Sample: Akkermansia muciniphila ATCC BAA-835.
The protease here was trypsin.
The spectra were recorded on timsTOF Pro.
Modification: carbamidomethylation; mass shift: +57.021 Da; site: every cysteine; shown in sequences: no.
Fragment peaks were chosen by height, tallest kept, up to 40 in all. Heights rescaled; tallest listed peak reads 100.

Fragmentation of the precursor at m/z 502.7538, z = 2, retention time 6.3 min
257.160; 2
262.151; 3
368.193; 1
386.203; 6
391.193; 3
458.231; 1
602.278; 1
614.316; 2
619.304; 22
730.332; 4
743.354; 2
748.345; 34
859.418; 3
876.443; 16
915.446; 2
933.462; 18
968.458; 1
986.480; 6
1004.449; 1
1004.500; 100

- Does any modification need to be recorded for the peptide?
  The answer is no.

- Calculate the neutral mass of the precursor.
  By the relation M = (m/z − 1.00728) × 2, M is 1003.493 Da.

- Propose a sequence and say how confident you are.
  * AGKEDLESR (99%)

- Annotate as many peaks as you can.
    257.160 b3
  262.151 y2
  368.193 b4-H2O
  386.203 b4
  391.193 y3
  458.231 y8-H2O(2+)
  602.278 y5-NH3
  614.316 b6
  619.304 y5
  730.332 y6-H2O
  743.354 b7
  748.345 y6
  859.418 y7-NH3
  876.443 y7
  915.446 y8-H2O
  933.462 y8
  1004.500 p

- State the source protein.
  Chaperone protein DnaK (dnaK, B2UKV6), residues 583 to 591.

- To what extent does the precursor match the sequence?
  The error is -0.4 ppm, given a calculated m/z of 502.7540.

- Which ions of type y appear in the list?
  y2, y3, y5, y6, y7 and y8.